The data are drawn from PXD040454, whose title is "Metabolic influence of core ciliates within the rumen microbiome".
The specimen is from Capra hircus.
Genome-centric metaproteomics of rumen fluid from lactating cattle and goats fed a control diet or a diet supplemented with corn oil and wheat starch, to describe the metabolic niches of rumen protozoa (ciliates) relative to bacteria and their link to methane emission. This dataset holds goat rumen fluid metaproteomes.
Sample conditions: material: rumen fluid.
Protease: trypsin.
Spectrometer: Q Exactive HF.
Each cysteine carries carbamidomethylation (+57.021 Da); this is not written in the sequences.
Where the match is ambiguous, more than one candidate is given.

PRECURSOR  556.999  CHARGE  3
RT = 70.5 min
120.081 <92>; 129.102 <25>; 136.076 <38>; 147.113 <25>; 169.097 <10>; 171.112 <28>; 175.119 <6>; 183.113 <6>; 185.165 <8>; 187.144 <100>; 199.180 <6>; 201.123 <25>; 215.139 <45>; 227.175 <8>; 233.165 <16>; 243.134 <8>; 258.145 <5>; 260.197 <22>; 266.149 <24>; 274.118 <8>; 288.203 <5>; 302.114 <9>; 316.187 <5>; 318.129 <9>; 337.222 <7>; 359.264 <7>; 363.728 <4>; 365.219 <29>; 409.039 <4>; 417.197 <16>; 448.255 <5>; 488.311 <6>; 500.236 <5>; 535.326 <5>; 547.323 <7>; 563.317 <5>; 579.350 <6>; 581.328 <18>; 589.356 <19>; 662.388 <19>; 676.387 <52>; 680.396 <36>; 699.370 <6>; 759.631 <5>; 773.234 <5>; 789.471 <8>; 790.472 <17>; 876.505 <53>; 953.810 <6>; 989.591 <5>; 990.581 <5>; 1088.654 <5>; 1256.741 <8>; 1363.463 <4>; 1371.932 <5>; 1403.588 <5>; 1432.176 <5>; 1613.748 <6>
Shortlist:
* TLTPPAVLSLSTEVIK (confidence 0.99)
Mods: none | Formula: C76H133N17O24 | Theoretical neutral mass: 1667.9709 Da | Cleavage: one end was not made by the enzyme
Fragment ions: 187.14 (a2+), 876.51 (y8+), 676.39 (y6+), 215.14 (b2+), 680.40 (b7+), 365.22 (internal PPAV), 171.11 (internal AV), 147.11 (y1+), 201.12 (internal LS), 129.10 (y1-H2O+), 266.15 (internal PPA), 260.20 (y2+), 662.39 (b7-H2O+), 589.36 (y5+), 581.33 (b6+), 417.20 (internal STEV), 169.10 (internal PA), 318.13 (internal STE), 1256.74 (y12+), 789.47 (y7+), 359.26 (y3+), 488.31 (y4+), 183.11 (internal LS-H2O), 1088.65 (y10+), 989.59 (y9+), 563.32 (b6-H2O+), 316.19 (b3+)